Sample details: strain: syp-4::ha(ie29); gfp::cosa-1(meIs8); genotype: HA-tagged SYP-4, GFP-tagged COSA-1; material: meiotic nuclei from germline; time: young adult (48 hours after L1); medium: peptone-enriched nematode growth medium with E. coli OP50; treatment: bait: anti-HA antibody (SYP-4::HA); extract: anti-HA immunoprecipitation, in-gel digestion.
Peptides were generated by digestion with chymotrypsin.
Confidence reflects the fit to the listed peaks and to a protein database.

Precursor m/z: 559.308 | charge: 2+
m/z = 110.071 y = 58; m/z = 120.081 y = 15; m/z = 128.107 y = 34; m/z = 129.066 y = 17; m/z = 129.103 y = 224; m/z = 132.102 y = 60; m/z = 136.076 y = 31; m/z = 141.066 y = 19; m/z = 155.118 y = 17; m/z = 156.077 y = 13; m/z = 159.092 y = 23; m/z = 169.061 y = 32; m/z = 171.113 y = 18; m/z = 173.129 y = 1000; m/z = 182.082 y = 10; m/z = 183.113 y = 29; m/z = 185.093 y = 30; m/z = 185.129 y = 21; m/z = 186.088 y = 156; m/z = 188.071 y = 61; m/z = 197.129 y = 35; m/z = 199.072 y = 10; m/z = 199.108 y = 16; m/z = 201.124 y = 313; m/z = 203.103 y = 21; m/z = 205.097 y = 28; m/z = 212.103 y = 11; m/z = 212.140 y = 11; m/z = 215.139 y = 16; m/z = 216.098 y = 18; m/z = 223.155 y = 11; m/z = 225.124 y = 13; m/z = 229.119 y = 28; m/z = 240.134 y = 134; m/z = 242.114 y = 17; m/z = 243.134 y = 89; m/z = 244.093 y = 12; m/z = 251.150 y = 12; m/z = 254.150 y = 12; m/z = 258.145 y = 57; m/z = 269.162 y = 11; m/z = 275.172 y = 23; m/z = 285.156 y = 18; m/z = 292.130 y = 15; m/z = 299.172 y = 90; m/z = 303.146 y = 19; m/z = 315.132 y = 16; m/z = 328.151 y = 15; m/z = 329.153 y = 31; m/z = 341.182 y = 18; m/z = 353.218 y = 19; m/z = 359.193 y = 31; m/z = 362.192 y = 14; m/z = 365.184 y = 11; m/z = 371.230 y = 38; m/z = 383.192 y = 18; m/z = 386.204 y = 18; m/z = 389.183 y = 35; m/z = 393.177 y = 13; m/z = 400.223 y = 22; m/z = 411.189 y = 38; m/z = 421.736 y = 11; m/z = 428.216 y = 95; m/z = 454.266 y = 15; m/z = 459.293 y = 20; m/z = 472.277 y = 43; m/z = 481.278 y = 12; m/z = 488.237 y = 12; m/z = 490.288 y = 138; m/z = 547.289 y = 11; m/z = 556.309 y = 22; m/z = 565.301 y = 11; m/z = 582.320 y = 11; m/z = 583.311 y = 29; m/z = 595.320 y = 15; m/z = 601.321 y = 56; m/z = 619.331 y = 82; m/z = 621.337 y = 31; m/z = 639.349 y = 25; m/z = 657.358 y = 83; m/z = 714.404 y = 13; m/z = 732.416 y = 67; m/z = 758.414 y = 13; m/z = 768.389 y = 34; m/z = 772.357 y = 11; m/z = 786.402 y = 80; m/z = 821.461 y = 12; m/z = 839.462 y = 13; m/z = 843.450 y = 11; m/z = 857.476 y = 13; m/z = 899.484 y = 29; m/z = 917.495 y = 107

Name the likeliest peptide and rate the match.
TVGQLEKTEL (almost certain)

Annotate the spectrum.
mz,ion
132.102,y1 +L
362.192,y3 +TE
490.288,y4 +K
619.331,y5 +E
732.416,y6 +L
917.495,y8 +GQ
201.124,b2 +TV
258.145,b3 +G
386.204,b4 +Q
857.476,b8
243.134,y2-H2O
472.277,y4-H2O
601.321,y5-H2O
714.404,y6-H2O
843.450,y7-NH3
421.736,y7-H2O++
899.484,y8-H2O
183.113,b2-H2O
240.134,b3-H2O
481.278,b5-H2O
839.462,b8-H2O
173.129,a2
186.088,int(GQ)
285.156,int(VGQ)
299.172,int(GQL)
341.182,int(EKT-H2O)
353.218,int(LEK-H2O)
359.193,int(EKT)
371.230,int(LEK)
428.216,int(GQLE)
488.237,int(EKTE)